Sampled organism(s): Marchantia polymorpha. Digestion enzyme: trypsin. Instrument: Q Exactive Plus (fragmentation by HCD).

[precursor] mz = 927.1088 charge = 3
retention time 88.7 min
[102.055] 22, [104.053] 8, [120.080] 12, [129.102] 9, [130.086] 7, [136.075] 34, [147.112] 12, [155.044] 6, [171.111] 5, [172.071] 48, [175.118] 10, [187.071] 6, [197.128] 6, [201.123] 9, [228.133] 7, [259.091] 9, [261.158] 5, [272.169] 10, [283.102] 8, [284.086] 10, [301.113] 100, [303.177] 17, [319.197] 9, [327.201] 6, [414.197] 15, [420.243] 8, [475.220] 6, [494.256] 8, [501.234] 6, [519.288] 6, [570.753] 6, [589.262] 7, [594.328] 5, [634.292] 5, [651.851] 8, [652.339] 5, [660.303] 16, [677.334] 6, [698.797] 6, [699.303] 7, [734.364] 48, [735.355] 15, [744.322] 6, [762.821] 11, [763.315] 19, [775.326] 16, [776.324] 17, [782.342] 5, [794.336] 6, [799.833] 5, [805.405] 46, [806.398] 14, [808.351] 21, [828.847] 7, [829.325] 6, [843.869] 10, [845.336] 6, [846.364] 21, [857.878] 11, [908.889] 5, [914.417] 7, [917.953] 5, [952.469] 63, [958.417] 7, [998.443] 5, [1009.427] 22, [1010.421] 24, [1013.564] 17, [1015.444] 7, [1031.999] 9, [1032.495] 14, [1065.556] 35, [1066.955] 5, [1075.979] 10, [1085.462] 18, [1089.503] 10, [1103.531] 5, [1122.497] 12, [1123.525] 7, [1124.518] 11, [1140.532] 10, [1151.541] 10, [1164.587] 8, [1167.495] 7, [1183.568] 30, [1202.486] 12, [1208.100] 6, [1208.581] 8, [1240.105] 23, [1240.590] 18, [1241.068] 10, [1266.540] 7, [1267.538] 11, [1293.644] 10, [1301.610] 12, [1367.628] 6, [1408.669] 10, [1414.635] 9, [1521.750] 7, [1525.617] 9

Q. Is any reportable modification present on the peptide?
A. Yes, this peptide carries oxidation on M10.

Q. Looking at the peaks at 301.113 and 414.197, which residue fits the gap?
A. Here the gap is 113.084, a match for leucine or isoleucine (L/I) with its residue mass of 113.084.

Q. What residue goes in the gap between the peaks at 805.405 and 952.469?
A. Gap of 147.064 observed, consistent with residue mass 147.068 for phenylalanine (F).

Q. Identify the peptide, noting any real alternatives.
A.
* NGEISTDGSM(ox)HLLDEVIFAGQETTAK - 0.99

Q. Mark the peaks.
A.
102.055: immonium E
104.053: immonium M
120.080: immonium F
129.102: y1-H2O
130.086: y1-NH3
147.112: y1
155.044: b2-NH3
172.071: b2
187.071: int(GE)
201.123: y2-NH3
261.158: int(IF)
283.102: b3-H2O
284.086: b3-NH3
301.113: b3
319.197: y3
414.197: b4
420.243: y4
501.234: b5
677.334: y6
699.303: b7-H2O
734.364: y7
799.833: b15-NH3++
805.405: y8
808.351: b15++
857.878: b16++
914.417: b17++
952.469: y9
1031.999: y19++
1032.495: y19++ isotope
1065.556: y10
1089.503: y20++
1183.568: y22++
1208.100: y23-CH4SO++
1240.105: y23++
1293.644: y12
1408.669: y13
1521.750: y14

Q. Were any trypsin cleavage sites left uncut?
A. It has none.

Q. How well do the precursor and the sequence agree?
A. Compared with the calculated m/z (927.1079), the error amounts to +1.0 ppm.

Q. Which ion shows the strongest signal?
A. The ion b3 accounts for m/z 301.113: the first 3 residues (NGE), charge 1+.

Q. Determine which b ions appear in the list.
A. b2, b3, b4, b5, b15, b16 and b17.